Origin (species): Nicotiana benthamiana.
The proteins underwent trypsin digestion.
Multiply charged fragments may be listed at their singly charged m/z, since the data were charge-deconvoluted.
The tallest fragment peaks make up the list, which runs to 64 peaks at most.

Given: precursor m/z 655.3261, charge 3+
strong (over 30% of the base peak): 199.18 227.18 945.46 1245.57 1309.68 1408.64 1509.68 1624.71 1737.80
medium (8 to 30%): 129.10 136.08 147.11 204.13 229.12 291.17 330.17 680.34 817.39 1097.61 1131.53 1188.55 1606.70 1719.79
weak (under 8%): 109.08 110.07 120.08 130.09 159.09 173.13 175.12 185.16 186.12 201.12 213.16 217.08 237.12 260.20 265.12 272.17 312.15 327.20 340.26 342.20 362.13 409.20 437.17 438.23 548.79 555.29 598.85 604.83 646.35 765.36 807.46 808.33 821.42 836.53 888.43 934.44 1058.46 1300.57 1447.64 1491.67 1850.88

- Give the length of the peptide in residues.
  20 residues long.

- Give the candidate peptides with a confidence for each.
  IIIDTYGGWGAHGGGAFSGK
Posterior probability: 99%
Also possible: n/a

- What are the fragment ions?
  H immonium: 110.07
F immonium: 120.08
y1-H2O: 129.10
y1-NH3: 130.09
Y immonium: 136.08
y1: 147.11
W immonium: 159.09
y2-H2O: 186.12
a2: 199.18
internal ID-CO: 201.12
y2: 204.13
internal DT: 217.08
b2: 227.18
internal ID: 229.12
internal TY-CO: 237.12
internal TY: 265.12
y3: 291.17
internal IDT-H2O: 312.15
internal IDT: 330.17
b3: 340.26
internal IID: 342.20
y9²⁺: 409.20
internal DTYG: 437.17
y4: 438.23
y8: 680.34
y9: 817.39
y10: 888.43
y11: 945.46
y12: 1131.53
y13: 1188.55
y14: 1245.57
y15: 1408.64
y16-H2O: 1491.67
y16: 1509.68
y17-H2O: 1606.70
y17: 1624.71
y18-H2O: 1719.79
y18: 1737.80
y19: 1850.88